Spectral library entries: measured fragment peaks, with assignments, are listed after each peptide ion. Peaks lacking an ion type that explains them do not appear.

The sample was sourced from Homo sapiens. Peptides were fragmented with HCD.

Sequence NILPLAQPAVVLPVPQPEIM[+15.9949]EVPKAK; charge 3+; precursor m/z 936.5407
[197.129,7.8] internal-PV, [198.124,8.6] internal-QP-CO, [200.139,100.0] a2, [211.144,13.3] internal-LP, [226.119,39.6] internal-QP
[226.155,4.6] internal-PK, [228.134,98.9] b2, [268.165,19.2] internal-PAV, [282.182,17.1] internal-PLA, [310.213,5.0] internal-VLP
[313.224,2.5] a3, [323.208,5.8] b3-H2O, [324.192,4.2] b3-NH3, [340.188,2.4] internal-PEI, [341.218,51.5] b3
[367.234,23.1] internal-PAVV, [410.240,37.9] internal-PLAQ, [422.240,5.2] internal-PVPQ, [443.298,27.4] y4, [480.318,24.4] internal-PAVVL
[542.370,4.4] y5, [577.373,4.5] internal-PAVVLP, [579.318,19.5] y10^2, [622.395,8.5] b6, [659.874,4.7] y12-CH4SO^2
[691.872,47.6] y12^2, [715.336,5.8] internal-PEIM[+15.9949]EV, [750.455,7.7] b7, [789.934,9.8] y14^2, [818.439,8.5] y7
[846.470,5.6] y15^2, [931.523,4.7] y8, [1017.606,4.5] b10, [1029.595,13.1] y19^2, [1093.623,12.8] y20^2
[1116.681,7.5] b11, [1157.623,49.9] y10, [1229.767,4.7] b12, [1234.212,30.8] y23^2, [1290.739,6.1] y24^2
[1318.745,17.9] y12-CH4SO, [1382.738,62.8] y12, [1514.859,20.2] y14-CH4SO, [1578.860,70.0] y14, [1627.948,6.7] y15-CH4SO
[1691.941,19.4] y15, [1791.015,12.3] y16, [2058.168,12.2] y19
P(correct): 99%

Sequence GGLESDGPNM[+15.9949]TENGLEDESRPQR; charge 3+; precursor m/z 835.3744
[143.119,5.6] internal-GL-CO, [171.113,5.2] internal-GL, [175.120,4.2] y1, [200.140,7.1] a3, [215.140,3.9] internal-LE-CO
[228.135,48.4] b3, [243.135,22.7] internal-LE, [244.094,5.3] internal-EN, [300.156,2.8] internal-GLE, [314.099,3.2] internal-ESD-H2O
[322.186,6.8] y5^2, [329.183,18.3] a4, [332.111,4.1] internal-ESD, [339.166,4.2] b4-H2O, [357.178,23.8] b4
[386.708,6.2] y6^2, [400.232,11.4] y3, [426.201,4.5] b5-H2O, [508.745,5.9] y8^2, [541.227,10.5] b6-H2O
[559.240,9.1] b6, [593.797,11.8] y10^2, [598.250,4.6] b7-H2O, [650.818,19.0] y11^2, [706.328,3.2] y12-H2O^2
[715.336,12.3] y12^2, [715.840,12.6] y12^2 13C, [756.865,5.3] y13-H2O^2, [757.354,5.1] y13-NH3^2, [765.863,35.7] y13^2
[772.408,18.1] y6, [807.382,8.4] y14-CH4SO^2, [829.367,6.8] p-H2O^3, [839.379,10.7] y14^2, [839.884,13.5] y14^2 13C
[887.429,3.7] y7, [896.399,5.7] y15^2, [896.907,9.4] y15^2 13C, [912.932,22.5] y16-CH4SO^2, [935.928,2.7] y16-H2O^2
[936.421,6.6] y16-NH3^2, [941.443,57.9] y17-CH4SO^2, [944.929,46.0] y16^2, [964.439,6.9] y17-H2O^2, [964.934,13.9] y17-NH3^2
[973.441,100.0] y17^2, [998.955,17.0] y18-CH4SO^2, [999.457,24.0] y8-NH3, [1021.948,2.8] y18-H2O^2, [1022.445,6.3] y18-NH3^2
[1030.956,41.5] y18^2, [1042.475,24.6] y19-CH4SO^2, [1042.974,40.7] y19-CH4SO^2 13C, [1065.467,11.2] y19-H2O^2, [1074.473,65.3] y19^2
[1106.999,7.9] y20-CH4SO^2, [1107.498,13.0] y20-CH4SO^2 13C, [1129.993,10.6] y20-H2O^2, [1138.991,19.0] y20^2
P(correct): 99%

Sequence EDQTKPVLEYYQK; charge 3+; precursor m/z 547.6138
[129.103,78.7] y1-H2O, [130.087,16.6] y1-NH3, [136.076,77.4] Imm-Y, [147.113,26.7] y1, [169.134,36.9] internal-PV-CO
[197.129,17.2] internal-PV, [212.141,7.4] internal-TK-H2O, [215.140,13.7] internal-LE-CO, [217.082,8.5] a2, [227.067,32.3] b2-H2O
[230.151,18.7] internal-TK, [243.135,13.4] internal-LE, [244.094,14.6] internal-DQ, [245.078,6.6] b2, [257.162,26.6] y2-H2O
[258.145,42.5] y2-NH3, [265.119,8.7] internal-EY-CO, [275.103,7.8] internal-EY-H2O, [275.172,32.9] y2, [292.130,23.6] internal-YQ
[293.113,11.2] internal-EY, [299.140,13.0] internal-YY-CO, [310.213,10.7] internal-PVL, [325.225,14.5] internal-KPV, [327.133,13.7] internal-YY
[355.126,25.0] b3-H2O, [406.198,8.9] internal-LEY, [426.273,5.6] internal-TKPV, [438.236,50.0] y3, [438.307,9.4] internal-KPVL
[455.191,10.8] internal-YYQ, [456.174,36.3] b4-H2O, [520.281,12.6] y8^2, [601.300,82.5] y4, [681.323,19.9] b6-H2O
[689.878,8.0] y11-H2O^2, [690.368,16.6] y11-NH3^2, [712.334,30.8] y5-H2O, [730.342,100.0] y5, [756.388,6.5] y12^2
[780.391,59.1] b7-H2O, [798.404,5.9] b7, [843.427,55.8] y6, [893.473,17.1] b8-H2O, [942.491,8.6] y7
[1021.545,2.7] y8-H2O, [1039.552,51.5] y8
P(correct): 99%

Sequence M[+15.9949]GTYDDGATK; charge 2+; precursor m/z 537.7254
[101.108,2.3] Imm-K, [129.102,100.0] y1-H2O, [130.086,9.4] y1-NH3, [136.076,10.1] Imm-Y, [141.066,38.0] b2-CH4SO
[147.113,17.9] y1, [177.069,11.4] a2, [205.064,67.1] b2, [230.150,4.7] y2-H2O, [237.122,1.8] y5-H2O^2
[242.112,4.1] b3-CH4SO, [248.161,15.7] y2, [288.103,4.4] b3-H2O, [306.112,8.6] b3, [319.199,1.8] y3
[376.219,20.4] y4, [385.171,7.4] y7^2, [426.690,7.8] y8-H2O^2, [455.202,2.1] y9-H2O^2, [491.247,21.1] y5
[505.725,42.9] p-CH4SO^2, [520.204,2.2] b5-CH4SO, [528.717,14.6] p-H2O^2, [588.259,4.0] y6-H2O, [606.274,38.4] y6
[751.329,2.4] y7-H2O, [769.334,47.9] y7, [852.373,27.8] y8-H2O, [870.385,16.7] y8, [909.394,6.4] y9-H2O
[927.409,22.9] y9
P(correct): 99%